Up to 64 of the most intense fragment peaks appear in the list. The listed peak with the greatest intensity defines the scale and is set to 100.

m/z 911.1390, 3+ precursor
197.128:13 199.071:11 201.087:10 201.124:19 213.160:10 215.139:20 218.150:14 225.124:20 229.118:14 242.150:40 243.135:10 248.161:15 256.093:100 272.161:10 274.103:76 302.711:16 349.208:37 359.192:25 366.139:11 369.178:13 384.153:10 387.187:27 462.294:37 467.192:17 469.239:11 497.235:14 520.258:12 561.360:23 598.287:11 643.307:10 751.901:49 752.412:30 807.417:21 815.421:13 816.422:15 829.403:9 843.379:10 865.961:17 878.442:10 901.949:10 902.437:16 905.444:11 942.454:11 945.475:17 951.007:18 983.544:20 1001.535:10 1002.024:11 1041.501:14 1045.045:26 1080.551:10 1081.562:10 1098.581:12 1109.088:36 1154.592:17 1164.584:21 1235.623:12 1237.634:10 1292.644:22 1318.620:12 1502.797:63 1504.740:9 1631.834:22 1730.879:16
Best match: GSELQGASTGLVEPLGHDGEHVVITTK
Est. probability: 99%
PTMs: none
Formula: C117H191N33O42
Calculated monoisotopic mass: 2730.3824 Da
Error: +4.7 ppm
Intensity explained: 72%
Bonds covered: 17 of 26
Protein: Pre-rRNA-processing protein pro-1 (pro-1, Q22006)
Protein positions: 48-74
Taxon: Caenorhabditis elegans
Stretches of unproven order: G1-E3, G6-A7, G10-L11, P14-L15, G19-V22, T26-K27
Marked peaks:
197.128 13 int. IT-H2O
199.071 11 none
201.087 10 none
201.124 19 int. VE-CO
213.160 10 int. LV
215.139 20 int. IT
218.150 14 none
225.124 20 int. EL-H2O
229.118 14 int. VE
242.150 40 int. LQ
243.135 10 int. EL
248.161 15 y2
256.093 100 b3-H2O
272.161 10 int. TGL
274.103 76 b3
302.711 16 none
349.208 37 y3
359.192 25 a4
366.139 11 none
369.178 13 b4-H2O
384.153 10 none
387.187 27 b4
462.294 37 y4
467.192 17 none
469.239 11 none
497.235 14 b5-H2O
520.258 12 none
561.360 23 y5
598.287 11 none
643.307 10 b7
751.901 49 y14^2
752.412 30 none
807.417 21 y15-H2O^2
815.421 13 none
816.422 15 y15^2
829.403 9 none
843.379 10 none
865.961 17 y16^2
878.442 10 none
901.949 10 none
902.437 16 none
905.444 11 none
942.454 11 none
945.475 17 none
951.007 18 y18^2
983.544 20 y9
1001.535 10 y19^2
1002.024 11 none
1041.501 14 none
1045.045 26 y20^2
1080.551 10 none
1081.562 10 y10-NH3
1098.581 12 y10
1109.088 36 y22^2
1154.592 17 none
1164.584 21 y23-NH3^2
1235.623 12 y11
1237.634 10 none
1292.644 22 y12
1318.620 12 none
1502.797 63 y14
1504.740 9 none
1631.834 22 y15
1730.879 16 none

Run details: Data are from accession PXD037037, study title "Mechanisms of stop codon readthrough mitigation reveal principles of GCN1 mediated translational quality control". Organisms in this study: Caenorhabditis elegans and Homo sapiens. Protease: trypsin. Fragmentation by HCD; spectra measured on Q Exactive HF.